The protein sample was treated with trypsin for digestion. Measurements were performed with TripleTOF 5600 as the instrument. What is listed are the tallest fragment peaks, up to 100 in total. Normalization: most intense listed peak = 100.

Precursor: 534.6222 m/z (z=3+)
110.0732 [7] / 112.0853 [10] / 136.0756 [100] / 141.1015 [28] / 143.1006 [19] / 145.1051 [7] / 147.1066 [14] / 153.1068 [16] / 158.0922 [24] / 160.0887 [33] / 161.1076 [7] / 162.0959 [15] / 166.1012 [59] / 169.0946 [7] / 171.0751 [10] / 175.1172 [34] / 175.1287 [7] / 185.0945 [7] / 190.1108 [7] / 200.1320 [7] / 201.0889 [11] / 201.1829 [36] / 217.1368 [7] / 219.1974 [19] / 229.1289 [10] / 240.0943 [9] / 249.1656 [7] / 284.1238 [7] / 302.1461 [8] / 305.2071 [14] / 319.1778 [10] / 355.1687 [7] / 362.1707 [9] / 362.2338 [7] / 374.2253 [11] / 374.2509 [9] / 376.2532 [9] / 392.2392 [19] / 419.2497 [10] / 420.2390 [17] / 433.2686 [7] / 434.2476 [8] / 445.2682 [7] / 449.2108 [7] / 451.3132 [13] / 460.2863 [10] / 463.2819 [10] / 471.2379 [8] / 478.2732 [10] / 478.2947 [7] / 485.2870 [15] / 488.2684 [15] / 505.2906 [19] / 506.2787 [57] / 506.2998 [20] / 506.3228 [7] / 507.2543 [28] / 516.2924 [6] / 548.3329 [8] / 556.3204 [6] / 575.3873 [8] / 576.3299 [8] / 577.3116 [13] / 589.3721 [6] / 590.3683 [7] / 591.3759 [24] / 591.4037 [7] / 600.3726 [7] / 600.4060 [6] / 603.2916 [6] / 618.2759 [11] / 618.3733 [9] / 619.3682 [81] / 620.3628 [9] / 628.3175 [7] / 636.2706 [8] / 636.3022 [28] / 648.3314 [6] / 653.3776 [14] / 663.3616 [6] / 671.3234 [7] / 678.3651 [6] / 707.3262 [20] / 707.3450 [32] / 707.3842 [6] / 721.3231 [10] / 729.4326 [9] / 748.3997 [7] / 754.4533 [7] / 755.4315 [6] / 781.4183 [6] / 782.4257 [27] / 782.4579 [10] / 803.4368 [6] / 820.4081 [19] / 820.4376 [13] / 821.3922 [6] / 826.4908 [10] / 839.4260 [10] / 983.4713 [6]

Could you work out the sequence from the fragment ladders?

The precursor at m/z 534.6222, charge 3+, has a neutral mass of 1600.845 Da.

y series, read from the C-terminus, beginning at water plus a proton (19.018):
y1 175.1172: +156.0994 = R
y 507.2543: +332.1371 = a stretch that the mass alone does not identify
y 636.3022: +129.0479 = E
y 707.3262: +71.0240 = A
y 820.4081: +113.0819 = L/I
y 983.4713: +163.0632 = Y
MH+ exceeds the last y ion by 618.38, corresponding to a stretch that the mass alone does not identify

b-ion series, N-terminus onward, starting at 1.007 (a proton):
b1 392.2392: +391.2319 = S with the terminal +304.21
b2 506.2787: +114.0395 = N
b3 619.3682: +113.0895 = L/I
b4 782.4257: +163.0575 = Y

These steps get as far as (+304.21)-SNLYLAE<gap 332.1371>R, leaving the gaps open. Any L could be I.

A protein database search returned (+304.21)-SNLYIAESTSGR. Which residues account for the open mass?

Gap 332.1371 -> STSG (332.133)
Its calculated mass is 1600.836 Da, and the precursor gives 1600.845.

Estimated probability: 99%
Annotation:
* 112.0853 = imm(R-NH3)
* 136.0756 = imm(Y)
* 158.0922 = y1-NH3
* 160.0887 = y3++
* 175.1172 = y1
* 302.1461 = y3-NH3
* 392.2392 = b1
* 478.2947 = a2
* 488.2684 = b2-H2O
* 506.2787 = b2
* 507.2543 = y5
* 591.3759 = a3
* 618.2759 = y6-H2O
* 619.3682 = b3
* 636.3022 = y6
* 707.3262 = y7
* 782.4257 = b4
* 820.4081 = y8
* 983.4713 = y9